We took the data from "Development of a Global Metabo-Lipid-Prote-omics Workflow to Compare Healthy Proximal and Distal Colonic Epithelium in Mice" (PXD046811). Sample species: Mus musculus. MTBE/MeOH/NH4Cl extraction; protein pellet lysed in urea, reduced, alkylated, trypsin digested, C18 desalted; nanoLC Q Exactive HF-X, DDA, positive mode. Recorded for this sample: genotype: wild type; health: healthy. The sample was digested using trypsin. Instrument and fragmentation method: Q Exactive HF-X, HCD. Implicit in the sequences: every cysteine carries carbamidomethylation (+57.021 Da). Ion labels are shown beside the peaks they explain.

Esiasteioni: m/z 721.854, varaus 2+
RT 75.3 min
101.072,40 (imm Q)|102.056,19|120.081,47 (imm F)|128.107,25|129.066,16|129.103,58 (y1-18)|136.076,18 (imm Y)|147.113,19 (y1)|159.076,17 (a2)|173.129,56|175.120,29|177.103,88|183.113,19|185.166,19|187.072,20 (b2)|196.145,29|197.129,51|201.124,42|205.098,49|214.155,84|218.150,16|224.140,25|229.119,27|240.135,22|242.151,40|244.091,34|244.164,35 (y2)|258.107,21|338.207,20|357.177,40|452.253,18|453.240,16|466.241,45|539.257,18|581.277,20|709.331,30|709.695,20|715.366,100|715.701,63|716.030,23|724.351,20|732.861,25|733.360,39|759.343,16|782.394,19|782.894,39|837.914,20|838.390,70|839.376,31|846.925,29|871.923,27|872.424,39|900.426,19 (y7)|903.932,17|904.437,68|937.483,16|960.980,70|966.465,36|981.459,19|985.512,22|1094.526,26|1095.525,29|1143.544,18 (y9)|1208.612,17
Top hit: ADLDKYMSQFPK
Assignment confidence: high
Elemental formula: C65H99N15O20S | Theoretical neutral mass: 1441.6912 Da | Share of listed intensity explained: 14% | Cleavages seen: 5 of 11 | Species: Mus musculus | Measured neutral mass: 1441.693 Da | Order taken from the database: A1-D2, D4-K5, Y6-F10